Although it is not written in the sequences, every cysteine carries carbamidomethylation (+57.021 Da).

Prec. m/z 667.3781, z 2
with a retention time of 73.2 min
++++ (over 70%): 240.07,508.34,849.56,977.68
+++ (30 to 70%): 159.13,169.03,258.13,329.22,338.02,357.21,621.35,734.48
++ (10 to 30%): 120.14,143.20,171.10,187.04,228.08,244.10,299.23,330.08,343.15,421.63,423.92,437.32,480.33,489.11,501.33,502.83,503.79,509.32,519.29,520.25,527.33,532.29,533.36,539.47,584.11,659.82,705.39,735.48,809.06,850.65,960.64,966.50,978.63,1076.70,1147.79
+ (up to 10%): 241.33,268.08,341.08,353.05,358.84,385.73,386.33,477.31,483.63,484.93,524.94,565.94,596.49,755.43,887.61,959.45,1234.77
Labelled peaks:
- 338.02: y2 +YR
- 437.32: y3 +V
- 508.34: y4 +A
- 621.35: y5 +I
- 734.48: y6 +L
- 849.56: y7 +D
- 977.68: y8 +Q
- 1076.70: y9 +V
- 1147.79: y10 +A
- 1234.77: y11 +S
- 187.04: b2 +VS
- 258.13: b3 +A
- 357.21: b4 +V
- 960.64: y8-17
- 169.03: b2-18
- 240.07: b3-18
- 159.13: a2
- 329.22: a4
- 509.32: y4+i
- 735.48: y6+i
- 850.65: y7+i
Leading candidate: VSAVQDLIAVYR
Posterior probability: 99%
Close rivals: none close
Formula: C60H100N16O18
Monoisotopic mass: 1332.7402 Da
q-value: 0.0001
Protein's organism: Methylorubrum extorquens
Precursor neutral mass: 1332.742 Da

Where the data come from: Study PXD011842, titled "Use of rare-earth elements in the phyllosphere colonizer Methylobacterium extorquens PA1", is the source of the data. Species: Methylorubrum extorquens PA1. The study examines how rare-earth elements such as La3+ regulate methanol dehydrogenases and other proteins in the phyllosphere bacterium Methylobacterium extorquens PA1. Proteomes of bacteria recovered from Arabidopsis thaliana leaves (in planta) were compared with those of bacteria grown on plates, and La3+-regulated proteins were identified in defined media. Experimental condition: strain: PA1; material: bacterial cells. The peptides come from proteins digested with trypsin. Acquisition: HCD on Orbitrap Fusion. MS2 resolution: low (0.5 m/z tolerance).